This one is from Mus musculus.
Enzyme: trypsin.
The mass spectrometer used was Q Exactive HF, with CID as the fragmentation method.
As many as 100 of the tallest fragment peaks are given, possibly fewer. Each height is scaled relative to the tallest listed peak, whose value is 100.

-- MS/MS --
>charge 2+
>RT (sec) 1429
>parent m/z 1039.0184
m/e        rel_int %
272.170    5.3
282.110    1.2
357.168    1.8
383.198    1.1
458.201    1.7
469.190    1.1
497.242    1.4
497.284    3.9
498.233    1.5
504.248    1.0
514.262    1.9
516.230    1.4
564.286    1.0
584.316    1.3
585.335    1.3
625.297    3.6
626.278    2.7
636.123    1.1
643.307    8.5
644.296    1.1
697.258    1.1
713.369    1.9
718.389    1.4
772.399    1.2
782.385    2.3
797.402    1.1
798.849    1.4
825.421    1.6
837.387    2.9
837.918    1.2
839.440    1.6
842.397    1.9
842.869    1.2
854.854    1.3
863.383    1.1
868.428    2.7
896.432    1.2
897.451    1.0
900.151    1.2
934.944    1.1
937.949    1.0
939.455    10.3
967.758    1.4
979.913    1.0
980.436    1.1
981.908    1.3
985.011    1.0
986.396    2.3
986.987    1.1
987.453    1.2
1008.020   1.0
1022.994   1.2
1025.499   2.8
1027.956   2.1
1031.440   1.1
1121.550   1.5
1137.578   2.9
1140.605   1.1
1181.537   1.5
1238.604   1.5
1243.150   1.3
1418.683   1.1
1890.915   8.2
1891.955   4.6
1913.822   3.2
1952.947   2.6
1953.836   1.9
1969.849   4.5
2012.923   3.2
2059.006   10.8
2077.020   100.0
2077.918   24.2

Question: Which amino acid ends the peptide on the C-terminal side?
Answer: R, arginine.

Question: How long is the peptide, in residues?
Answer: 20 residues.

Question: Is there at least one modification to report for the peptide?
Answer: No modifications to list.

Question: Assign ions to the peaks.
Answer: y2 at 272.170, y3-NH3 at 383.198, b6-NH3 at 497.242, y4 at 497.284, b6 at 514.262, y5 at 584.316, b7-H2O at 625.297, b7-NH3 at 626.278, b7 at 643.307, y6 at 713.369, y14(2+) at 782.385, b9 at 839.440, y7 at 842.397, b10 at 896.432, y8 at 939.455, y19-NH3(2+) at 986.987, b11 at 1025.499, b12-NH3 at 1121.550, y11 at 1238.604, y18 at 1890.915, prec at 2077.020

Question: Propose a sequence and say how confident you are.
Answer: SVGVGNEPVGELPEESPQPR (confidence 99%)